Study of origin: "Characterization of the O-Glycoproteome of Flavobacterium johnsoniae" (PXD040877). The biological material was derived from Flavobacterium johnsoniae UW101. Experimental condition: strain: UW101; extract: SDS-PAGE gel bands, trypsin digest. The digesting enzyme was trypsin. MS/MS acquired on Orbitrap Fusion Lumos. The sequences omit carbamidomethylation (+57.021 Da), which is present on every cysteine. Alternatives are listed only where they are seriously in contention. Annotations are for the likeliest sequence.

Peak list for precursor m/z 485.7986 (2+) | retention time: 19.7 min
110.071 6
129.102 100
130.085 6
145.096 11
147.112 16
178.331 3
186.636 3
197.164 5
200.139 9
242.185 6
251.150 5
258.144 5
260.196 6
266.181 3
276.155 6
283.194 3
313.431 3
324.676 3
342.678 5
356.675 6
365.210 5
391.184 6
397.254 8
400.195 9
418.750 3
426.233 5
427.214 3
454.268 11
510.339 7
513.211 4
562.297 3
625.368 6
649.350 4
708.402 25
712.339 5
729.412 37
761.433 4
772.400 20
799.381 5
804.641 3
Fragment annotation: y(1)-H2O = 129.102 | y(6) = 729.412 | y(1) = 147.112 | internal PLKD = 454.268 | y(3) = 391.184 | y(1)-NH3 = 130.085 | y(2) = 276.155 | b(2) = 242.185 | y(2)-H2O = 258.144 | y(6)²⁺ = 365.210
Top candidate: KIPLKDEK
Confidence in the match: 0.99
Also possible: none found
Mods: none
Precursor error: -3.3 ppm
Intensity explained: 51%
Protein's organism: Flavobacterium johnsoniae
Neutral mass: 969.583 Da
Order not fixed by the main ion series: K1-I2, P3-K5
Probable co-eluting peptide: AKM[Oxidation]DLHIK (2+), giving b(2) = 200.139 | y(2) = 260.196 | y(3) = 397.254 | y(4) = 510.339 | y(5) = 625.368 | b(6) = 712.339 | y(6) = 772.400